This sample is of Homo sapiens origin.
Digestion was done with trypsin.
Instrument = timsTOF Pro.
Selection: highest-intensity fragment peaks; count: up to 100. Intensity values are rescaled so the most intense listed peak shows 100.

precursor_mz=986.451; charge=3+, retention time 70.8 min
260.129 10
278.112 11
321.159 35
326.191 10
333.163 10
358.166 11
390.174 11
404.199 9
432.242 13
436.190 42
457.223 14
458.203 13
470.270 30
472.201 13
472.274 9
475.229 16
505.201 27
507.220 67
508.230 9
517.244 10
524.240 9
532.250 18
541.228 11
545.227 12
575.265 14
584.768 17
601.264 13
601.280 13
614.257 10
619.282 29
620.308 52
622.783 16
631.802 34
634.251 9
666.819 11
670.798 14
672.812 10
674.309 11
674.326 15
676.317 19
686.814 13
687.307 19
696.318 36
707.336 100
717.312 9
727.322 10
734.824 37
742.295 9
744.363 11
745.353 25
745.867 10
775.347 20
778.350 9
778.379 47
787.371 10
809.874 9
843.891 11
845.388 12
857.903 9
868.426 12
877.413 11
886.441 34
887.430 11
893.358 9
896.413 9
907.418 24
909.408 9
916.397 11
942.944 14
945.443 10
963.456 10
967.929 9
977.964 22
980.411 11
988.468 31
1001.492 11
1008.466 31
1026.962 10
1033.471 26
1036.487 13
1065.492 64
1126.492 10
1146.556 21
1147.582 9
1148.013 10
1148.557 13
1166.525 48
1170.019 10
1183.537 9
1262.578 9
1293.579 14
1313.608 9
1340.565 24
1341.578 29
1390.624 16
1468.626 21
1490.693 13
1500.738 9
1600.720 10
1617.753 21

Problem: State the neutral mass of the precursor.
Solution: It comes to 2956.331 Da, via (m/z − 1.00728) × 3.

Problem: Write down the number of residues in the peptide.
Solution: It contains 28 residues.

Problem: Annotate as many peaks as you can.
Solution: 321.159: y2; 390.174: FGQG internal; 436.190: y3; 457.223: b5-H2O; 458.203: b5-NH3; 472.201: DEVQ internal; 475.229: b5; 507.220: y4; 524.240: y10-H2O²⁺; 532.250: b6; 575.265: y11-NH3²⁺; 601.280: b7-H2O; 619.282: b7; 620.308: y5; 670.798: y12²⁺; 676.317: b8; 707.336: y6; 734.824: y13²⁺; 775.347: y14-H2O²⁺; 778.379: y7; 868.426: b10-H2O; 886.441: b10; 907.418: y8; 1008.466: y9; 1033.471: b11; 1065.492: y10; 1146.556: b12; 1166.525: y11; 1170.019: y21²⁺; 1340.565: y12; 1341.578: y12 isotope; 1390.624: b14; 1468.626: y13; 1600.720: b16-NH3; 1617.753: b16

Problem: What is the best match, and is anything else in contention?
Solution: AAFGQGSGPIM(+15.99)LDEVQC(+71.04)TGTEASLADC(+71.04)K
Probability correct: 0.99

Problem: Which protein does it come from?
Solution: Galectin-3-binding protein (LGALS3BP, Q08380), residues 77 to 104.